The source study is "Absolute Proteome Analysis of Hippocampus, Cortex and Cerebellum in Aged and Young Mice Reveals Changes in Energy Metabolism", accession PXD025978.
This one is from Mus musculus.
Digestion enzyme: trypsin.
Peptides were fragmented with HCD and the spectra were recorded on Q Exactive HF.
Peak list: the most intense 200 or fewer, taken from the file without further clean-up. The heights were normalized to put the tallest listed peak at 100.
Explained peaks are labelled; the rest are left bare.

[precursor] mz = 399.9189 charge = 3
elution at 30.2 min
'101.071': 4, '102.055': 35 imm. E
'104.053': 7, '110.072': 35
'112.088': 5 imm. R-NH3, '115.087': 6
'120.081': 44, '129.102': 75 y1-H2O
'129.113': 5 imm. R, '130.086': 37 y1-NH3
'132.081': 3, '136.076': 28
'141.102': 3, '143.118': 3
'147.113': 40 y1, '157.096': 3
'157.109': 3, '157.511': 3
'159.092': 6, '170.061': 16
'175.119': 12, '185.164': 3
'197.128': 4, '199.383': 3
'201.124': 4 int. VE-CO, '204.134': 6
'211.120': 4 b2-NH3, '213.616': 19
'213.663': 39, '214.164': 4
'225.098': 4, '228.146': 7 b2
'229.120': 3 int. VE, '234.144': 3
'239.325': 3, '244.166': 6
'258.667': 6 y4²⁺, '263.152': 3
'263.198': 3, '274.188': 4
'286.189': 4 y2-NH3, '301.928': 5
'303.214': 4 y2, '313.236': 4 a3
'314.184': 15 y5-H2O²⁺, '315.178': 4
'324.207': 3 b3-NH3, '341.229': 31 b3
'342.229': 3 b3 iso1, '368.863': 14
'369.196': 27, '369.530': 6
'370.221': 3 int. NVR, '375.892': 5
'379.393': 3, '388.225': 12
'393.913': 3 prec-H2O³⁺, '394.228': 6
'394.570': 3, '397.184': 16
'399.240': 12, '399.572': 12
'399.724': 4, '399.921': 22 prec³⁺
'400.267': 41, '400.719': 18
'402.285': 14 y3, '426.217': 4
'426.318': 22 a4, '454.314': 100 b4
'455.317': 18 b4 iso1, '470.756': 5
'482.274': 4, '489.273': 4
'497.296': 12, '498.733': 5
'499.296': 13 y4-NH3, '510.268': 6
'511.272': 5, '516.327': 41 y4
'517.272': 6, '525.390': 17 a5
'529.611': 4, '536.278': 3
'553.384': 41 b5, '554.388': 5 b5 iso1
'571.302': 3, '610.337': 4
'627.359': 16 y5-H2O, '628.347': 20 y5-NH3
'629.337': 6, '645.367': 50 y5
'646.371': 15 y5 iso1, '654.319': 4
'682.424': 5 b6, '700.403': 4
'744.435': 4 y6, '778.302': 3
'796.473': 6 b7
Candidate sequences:
1. ARLLVENVRK 99%
Modifications: none
Elemental formula: C52H96N18O14
Precursor mass error: -0.4 ppm
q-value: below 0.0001
Neutral mass: 1196.735 Da
Stretches of unproven order: A1-R2